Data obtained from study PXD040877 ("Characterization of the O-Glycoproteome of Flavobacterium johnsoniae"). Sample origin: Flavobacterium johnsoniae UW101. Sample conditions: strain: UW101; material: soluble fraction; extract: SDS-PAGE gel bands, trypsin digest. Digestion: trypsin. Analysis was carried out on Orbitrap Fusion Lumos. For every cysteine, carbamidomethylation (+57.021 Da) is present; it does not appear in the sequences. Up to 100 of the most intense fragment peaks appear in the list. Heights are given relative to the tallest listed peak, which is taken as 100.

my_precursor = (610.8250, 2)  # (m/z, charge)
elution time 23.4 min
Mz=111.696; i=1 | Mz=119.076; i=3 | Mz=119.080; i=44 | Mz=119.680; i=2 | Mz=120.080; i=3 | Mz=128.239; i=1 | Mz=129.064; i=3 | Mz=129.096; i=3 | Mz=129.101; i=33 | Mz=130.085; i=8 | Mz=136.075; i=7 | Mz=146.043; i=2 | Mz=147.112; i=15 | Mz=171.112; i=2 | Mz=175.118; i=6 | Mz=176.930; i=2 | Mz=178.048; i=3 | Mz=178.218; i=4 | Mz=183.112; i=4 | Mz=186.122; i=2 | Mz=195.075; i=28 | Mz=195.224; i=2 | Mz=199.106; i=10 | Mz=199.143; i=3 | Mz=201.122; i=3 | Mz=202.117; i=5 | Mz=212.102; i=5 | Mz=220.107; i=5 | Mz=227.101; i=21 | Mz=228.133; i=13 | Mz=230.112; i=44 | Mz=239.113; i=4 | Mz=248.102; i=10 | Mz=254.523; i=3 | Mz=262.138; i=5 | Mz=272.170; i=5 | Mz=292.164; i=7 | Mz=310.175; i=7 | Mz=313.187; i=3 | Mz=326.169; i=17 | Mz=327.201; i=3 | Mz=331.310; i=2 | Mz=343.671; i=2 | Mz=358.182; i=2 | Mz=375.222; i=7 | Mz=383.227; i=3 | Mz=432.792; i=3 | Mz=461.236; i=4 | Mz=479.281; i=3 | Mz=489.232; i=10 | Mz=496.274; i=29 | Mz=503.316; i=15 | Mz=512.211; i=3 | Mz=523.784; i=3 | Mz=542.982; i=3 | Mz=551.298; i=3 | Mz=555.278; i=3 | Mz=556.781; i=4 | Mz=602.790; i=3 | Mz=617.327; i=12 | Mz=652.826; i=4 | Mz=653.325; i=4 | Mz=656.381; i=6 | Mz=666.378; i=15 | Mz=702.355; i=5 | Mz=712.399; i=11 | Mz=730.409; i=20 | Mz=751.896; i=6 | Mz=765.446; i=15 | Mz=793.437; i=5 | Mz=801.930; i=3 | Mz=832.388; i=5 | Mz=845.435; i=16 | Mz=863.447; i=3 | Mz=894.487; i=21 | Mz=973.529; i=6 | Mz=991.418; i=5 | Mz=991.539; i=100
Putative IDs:
  TQPEVYKLDK - very strong, 99%
Modified residues: none
Elemental formula: C55H89N13O18
Calculated monoisotopic mass: 1219.6449 Da
Precursor mass error: -7.7 ppm
Bonds covered: 8 of 9
Measured neutral mass: 1219.635 Da
Fragment ions: y1-H2O = 129.101 | y1-NH3 = 130.085 | immonium Y = 136.075 | y1 = 147.112 | int. PE-CO = 199.106 | a2 = 202.117 | b2-H2O = 212.102 | int. PE = 227.101 | b2 = 230.112 | y2 = 262.138 | int. YK = 292.164 | int. PEV = 326.169 | y3 = 375.222 | y6²⁺ = 383.227 | int. PEVY = 489.232 | y8²⁺ = 496.274 | y4 = 503.316 | y9-H2O²⁺ = 551.298 | b5 = 555.278 | int. PEVYK = 617.327 | y5 = 666.378 | int. PEVYKL = 730.409 | y6 = 765.446 | y7 = 894.487 | y8-H2O = 973.529 | y8 = 991.539